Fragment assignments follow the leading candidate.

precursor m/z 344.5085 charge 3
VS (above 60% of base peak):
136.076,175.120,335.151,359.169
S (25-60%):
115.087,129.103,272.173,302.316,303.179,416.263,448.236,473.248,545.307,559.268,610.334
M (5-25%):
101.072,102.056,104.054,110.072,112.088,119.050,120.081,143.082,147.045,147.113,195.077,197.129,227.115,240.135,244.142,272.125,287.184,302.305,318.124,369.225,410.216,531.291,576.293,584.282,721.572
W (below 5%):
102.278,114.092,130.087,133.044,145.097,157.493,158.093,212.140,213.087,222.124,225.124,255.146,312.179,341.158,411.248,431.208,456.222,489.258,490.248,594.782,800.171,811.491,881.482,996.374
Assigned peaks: 101.072 (Imm-Q), 112.088 (Imm-R-NH3), 133.044 (Imm-C(cam)), 158.093 (y1-NH3), 175.120 (y1), 227.115 (b2-NH3), 244.142 (b2), 318.124 (y2-NH3), 335.151 (y2), 341.158 (b3-H2O), 359.169 (b3), 431.208 (y3-NH3), 448.236 (y3), 456.222 (b4), 559.268 (y4-NH3), 576.293 (y4), 584.282 (b5)
Proposed sequence: SRDPQLC[Carbamidomethyl]R (confidence 99%)
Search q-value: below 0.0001
Taxon: Bos taurus

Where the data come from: Source species: Bos taurus. Proteins were digested with trypsin. Data were collected on Q Exactive.